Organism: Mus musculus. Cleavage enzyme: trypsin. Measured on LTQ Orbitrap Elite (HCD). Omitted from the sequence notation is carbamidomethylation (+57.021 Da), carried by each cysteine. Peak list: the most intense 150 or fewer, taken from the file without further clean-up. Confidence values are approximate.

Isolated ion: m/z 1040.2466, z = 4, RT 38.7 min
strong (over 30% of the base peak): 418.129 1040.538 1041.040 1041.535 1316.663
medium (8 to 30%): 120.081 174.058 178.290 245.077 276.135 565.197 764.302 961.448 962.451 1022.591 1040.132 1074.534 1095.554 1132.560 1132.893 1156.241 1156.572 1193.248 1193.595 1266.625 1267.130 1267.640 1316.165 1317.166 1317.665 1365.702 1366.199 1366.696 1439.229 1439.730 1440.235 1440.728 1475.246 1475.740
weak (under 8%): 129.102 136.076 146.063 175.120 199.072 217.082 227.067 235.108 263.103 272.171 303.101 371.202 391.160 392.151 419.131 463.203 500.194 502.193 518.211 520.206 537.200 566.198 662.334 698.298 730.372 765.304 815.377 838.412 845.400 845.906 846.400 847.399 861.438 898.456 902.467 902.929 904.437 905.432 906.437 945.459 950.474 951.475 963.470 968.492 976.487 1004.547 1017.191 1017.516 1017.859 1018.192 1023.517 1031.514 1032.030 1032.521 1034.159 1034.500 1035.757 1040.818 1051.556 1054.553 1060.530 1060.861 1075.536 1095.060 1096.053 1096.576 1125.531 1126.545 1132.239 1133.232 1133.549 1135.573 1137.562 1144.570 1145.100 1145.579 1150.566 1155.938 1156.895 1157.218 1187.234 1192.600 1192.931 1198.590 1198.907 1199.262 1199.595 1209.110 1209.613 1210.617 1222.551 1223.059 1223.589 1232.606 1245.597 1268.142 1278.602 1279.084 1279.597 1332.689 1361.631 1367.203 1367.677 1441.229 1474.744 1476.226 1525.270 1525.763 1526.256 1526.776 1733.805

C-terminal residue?
Lysine, symbol K.

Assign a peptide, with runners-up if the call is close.
[Acetyl]-MEDFQASEETAFVVDEVSSIVKEAIESAIGGNAYQHSK
Probability correct: 99%

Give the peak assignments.
y25(2+) isotope 1316.663 | b3 418.129 | int(ED) 245.077 | y25(2+) 1316.165 | y9 961.448 | y26(2+) isotope 1366.199 | y25(2+) 2nd isotope 1317.166 | y26(2+) 2nd isotope 1366.696 | y27(2+) isotope 1439.730 | y24(2+) isotope 1267.130 | y27(2+) 2nd isotope 1440.235 | b4 565.197 | y24(2+) 1266.625 | y27(2+) 1439.229 | y26(2+) 1365.702 | Imm-F 120.081 | y9 isotope 962.451 | b6 764.302 | b1 174.058 | y24(2+) 2nd isotope 1267.640 | y14 isotope 1475.740 | y25(2+) 3rd isotope 1317.665 | y27(2+) 3rd isotope 1440.728 | y10 1074.534 | y21(2+) isotope 1095.554 | int(FQ) 276.135 | a1 146.063 | y29(2+) isotope 1525.763 | b2 303.101 | y14 1474.744 | y26(2+) 3rd isotope 1367.203 | y23(2+) isotope 1209.613 | y1-H2O 129.102 | y21(2+) 1095.060 | y12 1232.606 | y8 904.437 | b6 isotope 765.304 | y13 1361.631 | b3 isotope 419.131 | y11 1145.579 | int(ED-H2O) 227.067 | y10 isotope 1075.536 | a4 537.200 | int(DFQ) 391.160 | y29(2+) 2nd isotope 1526.256 | y29(2+) 1525.270 | Imm-Y 136.076 | y20(2+) 1051.556 | y24(2+) 3rd isotope 1268.142 | y34(3+) 1198.590 | y23(2+) 1209.110 | int(SE) 217.082 | y21(2+) 2nd isotope 1096.053 | y3 371.202 | y8 isotope 905.432 | y7 847.399 | b4 isotope 566.198 | int(DF) 263.103 | y32(3+) 1132.239 | int(AY) 235.108 | y18(2+) 951.475 | y29(3+) 1017.191 | y22-H2O(2+) 1135.573 | y8 2nd isotope 906.437 | y5 662.334 | y21(3+) 730.372 | precursor-H2O(4+) 1035.757 | int(EDFQ) 520.206 | int(SE-H2O) 199.072

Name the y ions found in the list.
y3, y5, y7, y8, y9, y10, y11, y12, y13, y14, y18, y20, y21, y23, y24, y25, y26, y27, y29, y32 and y34.

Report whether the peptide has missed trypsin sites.
It contains 1, located after K22.

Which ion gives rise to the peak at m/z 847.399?
m/z 847.399 is assigned as y7, that is, the last 7 residues (NAYQHSK), charge 1+.